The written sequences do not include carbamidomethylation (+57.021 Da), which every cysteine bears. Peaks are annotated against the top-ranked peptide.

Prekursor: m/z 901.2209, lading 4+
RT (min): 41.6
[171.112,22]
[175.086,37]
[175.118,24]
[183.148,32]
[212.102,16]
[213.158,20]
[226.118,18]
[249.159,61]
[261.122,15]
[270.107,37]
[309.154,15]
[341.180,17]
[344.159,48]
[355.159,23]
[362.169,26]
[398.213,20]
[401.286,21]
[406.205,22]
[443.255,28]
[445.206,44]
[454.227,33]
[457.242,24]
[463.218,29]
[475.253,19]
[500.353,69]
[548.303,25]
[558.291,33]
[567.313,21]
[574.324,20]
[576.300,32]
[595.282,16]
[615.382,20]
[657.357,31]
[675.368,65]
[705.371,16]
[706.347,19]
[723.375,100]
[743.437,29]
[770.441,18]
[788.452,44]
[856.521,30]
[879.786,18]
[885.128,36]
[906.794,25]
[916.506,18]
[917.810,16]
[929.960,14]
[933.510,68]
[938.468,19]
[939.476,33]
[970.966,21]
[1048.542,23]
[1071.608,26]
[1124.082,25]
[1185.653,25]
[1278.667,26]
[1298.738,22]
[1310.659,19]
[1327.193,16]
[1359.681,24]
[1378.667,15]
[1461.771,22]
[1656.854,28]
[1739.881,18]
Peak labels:
  175.118 y1
  401.286 y3
  500.353 y4
  615.382 y5
  743.437 y6
  856.521 y7
  1071.608 y9
  1185.653 y10
  1298.738 y11
  1461.771 y12
  1310.659 y23 2+
  362.169 b3
  463.218 b4
  576.300 b5
  675.368 b6
  788.452 b7
  1278.667 y23-CH4SO 2+
  344.159 b3-H2O
  445.206 b4-H2O
  558.291 b5-H2O
  657.357 b6-H2O
  770.441 b7-H2O
  171.112 a2
  548.303 a5
  309.154 internal PPN
  406.205 internal PPPN
  475.253 internal PYTI
  574.324 internal PYTIV
Leading candidate: TPYTIVIPPPNVTGVLHM(+15.99)GHM(+31.99)LNNTIQDVLIR
Assignment confidence: 75%
Close rivals: anything else (confidence 25%)

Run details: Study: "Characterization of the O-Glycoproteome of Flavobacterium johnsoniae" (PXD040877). The sample is from Flavobacterium johnsoniae UW101. Experimental condition: strain: UW101; material: soluble fraction; extract: SDS-PAGE gel bands, trypsin digest. Protease: trypsin. These spectra were measured on Orbitrap Fusion Lumos.